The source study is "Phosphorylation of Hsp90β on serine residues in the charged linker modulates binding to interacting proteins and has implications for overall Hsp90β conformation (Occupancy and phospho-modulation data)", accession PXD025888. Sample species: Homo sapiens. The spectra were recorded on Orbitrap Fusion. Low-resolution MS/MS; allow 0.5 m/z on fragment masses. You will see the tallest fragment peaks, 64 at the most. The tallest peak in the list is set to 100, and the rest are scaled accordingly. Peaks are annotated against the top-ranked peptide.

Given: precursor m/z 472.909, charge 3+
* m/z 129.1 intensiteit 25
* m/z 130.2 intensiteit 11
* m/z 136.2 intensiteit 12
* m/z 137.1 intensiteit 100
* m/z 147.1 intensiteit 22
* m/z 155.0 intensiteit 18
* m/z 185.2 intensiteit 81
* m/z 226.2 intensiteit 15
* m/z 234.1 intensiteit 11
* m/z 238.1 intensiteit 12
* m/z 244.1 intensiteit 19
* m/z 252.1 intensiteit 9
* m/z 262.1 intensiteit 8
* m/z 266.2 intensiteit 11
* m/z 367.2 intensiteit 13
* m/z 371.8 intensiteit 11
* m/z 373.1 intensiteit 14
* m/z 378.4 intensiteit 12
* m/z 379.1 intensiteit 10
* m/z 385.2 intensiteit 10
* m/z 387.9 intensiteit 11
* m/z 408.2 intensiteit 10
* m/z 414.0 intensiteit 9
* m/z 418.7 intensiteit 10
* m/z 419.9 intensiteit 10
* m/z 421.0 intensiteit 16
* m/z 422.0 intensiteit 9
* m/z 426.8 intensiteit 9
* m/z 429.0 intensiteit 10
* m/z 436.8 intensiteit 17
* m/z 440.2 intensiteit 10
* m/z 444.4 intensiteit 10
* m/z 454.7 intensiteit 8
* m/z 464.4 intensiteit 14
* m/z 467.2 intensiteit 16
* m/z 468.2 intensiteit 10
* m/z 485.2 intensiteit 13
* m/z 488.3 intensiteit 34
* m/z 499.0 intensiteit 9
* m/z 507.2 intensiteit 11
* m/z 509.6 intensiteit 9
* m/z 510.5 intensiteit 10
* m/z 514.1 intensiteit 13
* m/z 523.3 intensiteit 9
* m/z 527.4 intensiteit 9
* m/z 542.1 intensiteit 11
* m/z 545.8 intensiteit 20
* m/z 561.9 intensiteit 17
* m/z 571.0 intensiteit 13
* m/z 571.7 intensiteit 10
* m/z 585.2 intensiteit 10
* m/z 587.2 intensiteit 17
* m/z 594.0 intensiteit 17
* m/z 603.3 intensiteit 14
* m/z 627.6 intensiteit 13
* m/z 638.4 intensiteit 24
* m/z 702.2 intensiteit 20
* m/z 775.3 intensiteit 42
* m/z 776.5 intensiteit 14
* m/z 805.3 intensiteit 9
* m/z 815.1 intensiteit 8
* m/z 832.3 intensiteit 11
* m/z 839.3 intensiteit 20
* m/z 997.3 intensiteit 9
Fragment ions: y1 +K(+8) (155.0), y2 +A (226.2), y3 +M(ox) (373.1), y5 +DV (587.2), y6 +D (702.2), y7 +H (839.3), y8^2 +K(+8) (488.3), y9^2 +D (545.8), y1-H2O (137.1), a2 (185.2), precursor-H2O^3 (467.2)
Peptide candidates: {"VINDK(+8)HDDVM(ox)AK(+8)": "high, 99%"}
PTMs: a heavy SILAC label on K5, oxidation on M10 and a heavy SILAC label on K12
Backbone bonds with an ion: 8 of 11
Protein match: 26S proteasome non-ATPase regulatory subunit 1 (PSMD1, Q99460)
Location: 716-727
Taxon: Homo sapiens
Neutral mass: 1415.705 Da
Order taken from the database: V1-N3, D8-V9